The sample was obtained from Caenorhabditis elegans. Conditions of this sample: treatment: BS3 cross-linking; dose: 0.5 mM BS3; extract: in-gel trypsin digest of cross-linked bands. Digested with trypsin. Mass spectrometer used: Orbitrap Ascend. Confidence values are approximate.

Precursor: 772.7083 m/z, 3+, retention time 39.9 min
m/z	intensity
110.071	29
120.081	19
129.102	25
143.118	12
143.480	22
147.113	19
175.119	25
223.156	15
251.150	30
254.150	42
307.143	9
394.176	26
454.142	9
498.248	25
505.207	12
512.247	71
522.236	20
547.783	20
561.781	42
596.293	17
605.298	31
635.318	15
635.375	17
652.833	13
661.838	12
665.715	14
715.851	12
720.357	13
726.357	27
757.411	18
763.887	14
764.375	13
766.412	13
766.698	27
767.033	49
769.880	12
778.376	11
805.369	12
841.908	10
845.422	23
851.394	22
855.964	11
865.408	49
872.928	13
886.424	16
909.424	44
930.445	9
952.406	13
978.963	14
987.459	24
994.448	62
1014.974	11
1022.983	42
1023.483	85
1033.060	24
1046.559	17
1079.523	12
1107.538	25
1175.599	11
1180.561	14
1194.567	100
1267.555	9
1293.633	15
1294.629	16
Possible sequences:
* GTIANDKGEHVSIESE(+14.02)IQSC(+57.02)K | fairly high, 90%
Chemical formula: C95H158N28O37S
Explained intensity: 67%
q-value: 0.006
Taxon: Caenorhabditis elegans
Measured neutral mass: 2315.103 Da
Peak identities:
147.11: y(1)+
307.14: y(2)+
394.18: y(3)+
522.24: y(4)+
635.32: y(5)+
778.38: y(6)+
865.41: y(7)+
994.45: y(8)+
1107.54: y(9)+
1194.57: y(10)+
1293.63: y(11)+
715.85: y(12)++
872.93: y(15)++
930.45: y(16)++
987.46: y(17)++
1022.98: y(18)++
1079.52: y(19)++
886.42: b(9)+
1023.48: b(10)+
512.25: b(10)++
561.78: b(11)++
605.30: b(12)++
661.84: b(13)++
726.36: b(14)++
769.88: b(15)++
129.10: y(1)-H2O+
505.21: y(4)-NH3+
978.96: y(17)-NH3++
254.15: b(3)-H2O+
596.29: b(12)-H2O++
652.83: b(13)-H2O++
766.70: parent-H2O+++
767.03: parent-NH3+++
110.07: Imm-H
1294.63: y(11)+ M+1